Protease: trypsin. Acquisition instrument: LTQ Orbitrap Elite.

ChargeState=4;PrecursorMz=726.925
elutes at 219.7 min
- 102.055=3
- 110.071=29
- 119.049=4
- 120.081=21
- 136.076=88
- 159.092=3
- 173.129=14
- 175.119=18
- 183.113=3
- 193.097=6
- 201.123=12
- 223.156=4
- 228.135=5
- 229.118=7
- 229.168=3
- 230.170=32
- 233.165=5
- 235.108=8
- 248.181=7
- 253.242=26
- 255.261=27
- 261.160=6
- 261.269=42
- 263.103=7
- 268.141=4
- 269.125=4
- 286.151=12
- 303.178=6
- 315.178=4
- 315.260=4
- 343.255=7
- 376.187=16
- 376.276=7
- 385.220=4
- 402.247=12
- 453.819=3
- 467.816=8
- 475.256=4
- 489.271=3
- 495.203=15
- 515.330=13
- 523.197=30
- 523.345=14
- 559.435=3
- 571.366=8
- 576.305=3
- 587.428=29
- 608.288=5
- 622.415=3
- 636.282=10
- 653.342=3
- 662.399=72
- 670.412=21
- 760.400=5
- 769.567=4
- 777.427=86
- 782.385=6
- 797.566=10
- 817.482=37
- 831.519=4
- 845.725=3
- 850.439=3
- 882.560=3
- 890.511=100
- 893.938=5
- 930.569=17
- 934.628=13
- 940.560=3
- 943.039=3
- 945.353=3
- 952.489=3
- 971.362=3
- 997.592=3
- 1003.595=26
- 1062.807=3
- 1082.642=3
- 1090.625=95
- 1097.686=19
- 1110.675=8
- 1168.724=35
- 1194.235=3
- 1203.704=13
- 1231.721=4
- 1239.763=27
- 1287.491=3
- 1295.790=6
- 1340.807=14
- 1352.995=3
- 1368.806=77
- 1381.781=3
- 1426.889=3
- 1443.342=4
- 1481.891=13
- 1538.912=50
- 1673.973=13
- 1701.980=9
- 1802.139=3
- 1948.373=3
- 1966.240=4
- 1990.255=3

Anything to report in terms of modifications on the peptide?
Yes, the peptide bears a TMT 6/10/11-plex tag on the N-terminus and a TMT 6/10/11-plex tag on K1.

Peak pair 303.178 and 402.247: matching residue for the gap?
The gap equals 99.069 and corresponds to valine (V), which has a residue mass of 99.068.

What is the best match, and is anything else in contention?
- (+229.16)-K(+229.16)PLHYAAELGYISIIDFLVQR [99%]

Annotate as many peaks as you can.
[(102.055, "E immonium"), (110.071, "H immonium"), (120.081, "F immonium"), (136.076, "Y immonium"), (173.129, "internal-IS-CO"), (175.119, "y1"), (183.113, "internal-IS-H2O"), (201.123, "internal-IS"), (228.135, "internal-VQ"), (229.118, "internal-ID"), (230.170, "tag ion"), (233.165, "internal-FL-CO"), (235.108, "internal-YA"), (261.160, "internal-FL"), (263.103, "internal-DF"), (286.151, "y2-NH3"), (303.178, "y2"), (376.187, "internal-IDF"), (385.220, "y3-NH3"), (402.247, "y3"), (467.816, "b4++"), (475.256, "internal-DFLV"), (489.271, "internal-IIDF"), (515.330, "y4"), (559.435, "a1"), (587.428, "b1"), (653.342, "internal-PLHYAA"), (662.399, "y5"), (760.400, "y6-NH3"), (769.567, "a3"), (777.427, "y6"), (797.566, "b3"), (890.511, "y7"), (934.628, "b4"), (943.039, "b13-NH3++"), (1003.595, "y8"), (1090.625, "y9"), (1097.686, "b5"), (1168.724, "b6"), (1203.704, "y10"), (1239.763, "b7"), (1340.807, "a8"), (1368.806, "b8"), (1481.891, "b9"), (1538.912, "b10"), (1673.973, "a11"), (1701.980, "b11")]

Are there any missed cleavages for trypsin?
None present.

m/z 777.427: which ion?
What appears at m/z 777.427 is y6, namely the last 6 residues (DFLVQR), charge 1+.